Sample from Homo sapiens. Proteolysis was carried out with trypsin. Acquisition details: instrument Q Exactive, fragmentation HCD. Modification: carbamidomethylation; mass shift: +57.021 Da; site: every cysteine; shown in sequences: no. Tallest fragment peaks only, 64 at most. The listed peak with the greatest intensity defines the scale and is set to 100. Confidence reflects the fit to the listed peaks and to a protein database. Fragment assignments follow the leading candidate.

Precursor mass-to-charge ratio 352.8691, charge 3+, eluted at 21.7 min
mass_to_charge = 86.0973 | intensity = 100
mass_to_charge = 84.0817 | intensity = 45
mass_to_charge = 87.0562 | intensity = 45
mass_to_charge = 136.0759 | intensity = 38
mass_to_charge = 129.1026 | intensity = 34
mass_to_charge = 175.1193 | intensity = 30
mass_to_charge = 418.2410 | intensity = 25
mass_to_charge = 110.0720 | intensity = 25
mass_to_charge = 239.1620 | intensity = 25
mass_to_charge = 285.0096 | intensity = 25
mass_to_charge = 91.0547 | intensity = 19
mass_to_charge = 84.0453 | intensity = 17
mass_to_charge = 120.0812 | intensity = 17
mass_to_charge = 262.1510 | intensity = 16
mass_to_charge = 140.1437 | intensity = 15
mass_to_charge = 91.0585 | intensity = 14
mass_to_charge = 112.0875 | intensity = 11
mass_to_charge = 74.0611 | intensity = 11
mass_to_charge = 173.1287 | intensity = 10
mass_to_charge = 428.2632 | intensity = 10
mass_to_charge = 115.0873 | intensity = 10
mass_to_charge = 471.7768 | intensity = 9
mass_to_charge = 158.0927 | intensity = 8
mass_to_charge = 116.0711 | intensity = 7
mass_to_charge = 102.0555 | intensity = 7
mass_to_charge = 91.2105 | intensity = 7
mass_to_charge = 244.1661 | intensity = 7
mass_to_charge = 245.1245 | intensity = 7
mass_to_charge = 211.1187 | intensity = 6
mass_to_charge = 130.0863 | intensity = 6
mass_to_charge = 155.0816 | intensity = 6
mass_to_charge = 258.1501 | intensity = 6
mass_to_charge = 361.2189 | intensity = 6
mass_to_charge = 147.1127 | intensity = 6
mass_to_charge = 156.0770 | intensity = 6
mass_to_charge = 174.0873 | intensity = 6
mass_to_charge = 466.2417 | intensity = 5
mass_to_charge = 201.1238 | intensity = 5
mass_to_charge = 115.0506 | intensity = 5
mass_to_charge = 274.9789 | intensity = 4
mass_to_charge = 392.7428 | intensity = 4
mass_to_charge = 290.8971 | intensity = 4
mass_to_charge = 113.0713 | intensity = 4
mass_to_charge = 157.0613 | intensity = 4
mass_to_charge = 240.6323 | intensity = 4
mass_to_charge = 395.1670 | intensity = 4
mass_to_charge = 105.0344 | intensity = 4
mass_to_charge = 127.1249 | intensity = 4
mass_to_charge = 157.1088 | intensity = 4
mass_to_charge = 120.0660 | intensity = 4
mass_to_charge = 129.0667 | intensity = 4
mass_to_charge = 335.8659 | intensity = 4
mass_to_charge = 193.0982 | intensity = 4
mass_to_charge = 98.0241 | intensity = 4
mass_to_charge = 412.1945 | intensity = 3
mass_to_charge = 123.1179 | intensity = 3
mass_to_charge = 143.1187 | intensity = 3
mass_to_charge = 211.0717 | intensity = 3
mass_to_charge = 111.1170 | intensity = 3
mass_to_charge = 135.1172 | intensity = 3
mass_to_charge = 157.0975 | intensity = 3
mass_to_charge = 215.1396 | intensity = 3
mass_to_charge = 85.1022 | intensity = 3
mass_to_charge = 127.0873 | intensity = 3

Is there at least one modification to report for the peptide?
Negative.

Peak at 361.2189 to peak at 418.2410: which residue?
A residue mass of 57.0215, that of glycine (G), matches the observed gap of 57.0221.

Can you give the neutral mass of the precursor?
Evaluating 3 × (m/z − 1.00728) gives 1055.585 Da.

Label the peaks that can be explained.
- Imm-L/I, 86.10
- a1, 87.06
- Imm-R-NH3, 112.09
- y1-H2O, 157.11
- y1-NH3, 158.09
- a2, 174.09
- y1, 175.12
- a3, 245.12
- y5++, 258.15
- y2, 262.15
- y3, 361.22
- y7++, 392.74
- b4-NH3, 412.19
- y4, 418.24
- y8++, 428.26
- y9++, 471.78

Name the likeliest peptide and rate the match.
NSARLPGVSR
Assignment confidence: 0.99
Other candidates: none close

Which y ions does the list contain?
y1, y2, y3, y4, y5, y7, y8 and y9.